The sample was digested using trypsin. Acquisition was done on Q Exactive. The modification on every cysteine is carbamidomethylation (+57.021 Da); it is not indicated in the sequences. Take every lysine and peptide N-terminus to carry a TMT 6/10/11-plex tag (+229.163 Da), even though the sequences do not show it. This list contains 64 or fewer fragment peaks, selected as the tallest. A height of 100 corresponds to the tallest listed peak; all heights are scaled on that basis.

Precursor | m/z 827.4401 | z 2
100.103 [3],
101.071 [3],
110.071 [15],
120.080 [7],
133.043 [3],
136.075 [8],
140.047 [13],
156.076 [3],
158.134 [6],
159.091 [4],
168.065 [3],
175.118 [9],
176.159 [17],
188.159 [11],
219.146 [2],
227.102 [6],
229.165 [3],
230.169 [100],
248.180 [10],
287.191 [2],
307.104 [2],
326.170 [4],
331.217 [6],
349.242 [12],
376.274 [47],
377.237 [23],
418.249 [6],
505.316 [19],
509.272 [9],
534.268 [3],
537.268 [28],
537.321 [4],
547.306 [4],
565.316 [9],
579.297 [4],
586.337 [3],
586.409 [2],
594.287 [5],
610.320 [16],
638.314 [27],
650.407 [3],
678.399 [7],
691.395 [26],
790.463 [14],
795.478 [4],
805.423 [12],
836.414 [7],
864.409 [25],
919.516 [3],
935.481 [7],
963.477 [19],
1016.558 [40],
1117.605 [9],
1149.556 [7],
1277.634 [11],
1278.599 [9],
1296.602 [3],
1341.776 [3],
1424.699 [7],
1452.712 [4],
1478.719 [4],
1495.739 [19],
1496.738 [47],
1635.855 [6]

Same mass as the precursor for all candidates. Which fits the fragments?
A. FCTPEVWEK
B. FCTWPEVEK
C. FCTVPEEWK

FCTPEVWEK, listed as A.

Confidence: very high
Peak labels:
| m/z | ion |
|---|---|
| 376.274 | y1 |
| 505.316 | y2 |
| 691.395 | y3 |
| 790.463 | y4 |
| 1016.558 | y6 |
| 1117.605 | y7 |
| 1277.634 | y8 |
| 377.237 | b1 |
| 537.268 | b2 |
| 638.314 | b3 |
| 864.409 | b5 |
| 963.477 | b6 |
| 1149.556 | b7 |
| 1278.599 | b8 |
| 349.242 | a1 |
| 509.272 | a2 |
| 610.320 | a3 |
| 836.414 | a5 |
| 935.481 | a6 |
| 227.102 | int PE |
| 326.170 | int PEV |
| 120.080 | immonium F |
| 133.043 | immonium C(cam) |
| 159.091 | immonium W |
| 230.169 | cleaved tag |